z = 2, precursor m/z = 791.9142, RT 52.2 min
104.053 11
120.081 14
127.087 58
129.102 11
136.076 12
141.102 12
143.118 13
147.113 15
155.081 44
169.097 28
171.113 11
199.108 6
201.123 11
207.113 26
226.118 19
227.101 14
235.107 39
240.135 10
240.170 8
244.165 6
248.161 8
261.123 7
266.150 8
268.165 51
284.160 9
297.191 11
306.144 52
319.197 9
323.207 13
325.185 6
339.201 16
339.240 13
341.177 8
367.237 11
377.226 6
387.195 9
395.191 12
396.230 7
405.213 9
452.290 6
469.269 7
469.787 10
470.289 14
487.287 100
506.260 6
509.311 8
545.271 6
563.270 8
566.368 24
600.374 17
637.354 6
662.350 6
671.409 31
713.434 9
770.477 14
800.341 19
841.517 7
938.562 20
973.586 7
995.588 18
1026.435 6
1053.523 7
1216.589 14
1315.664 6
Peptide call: PGLVYDMGIVDYIK
Confidence: 85%
Mods: none
Molecular formula: C74H115N15O21S
Matched intensity: 26%
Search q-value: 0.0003
What each peak is:
M immonium: 104.053
a2: 127.087
y1-H2O: 129.102
Y immonium: 136.076
y1: 147.113
b2: 155.081
a3: 240.170
b3: 268.165
a4: 339.240
b4: 367.237
y5: 637.354
y9: 1053.523
y10: 1216.589
y11: 1315.664

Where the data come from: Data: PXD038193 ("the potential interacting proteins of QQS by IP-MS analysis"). The analysed material came from Arabidopsis thaliana. Digestion protease: trypsin. Acquired on LTQ with HCD.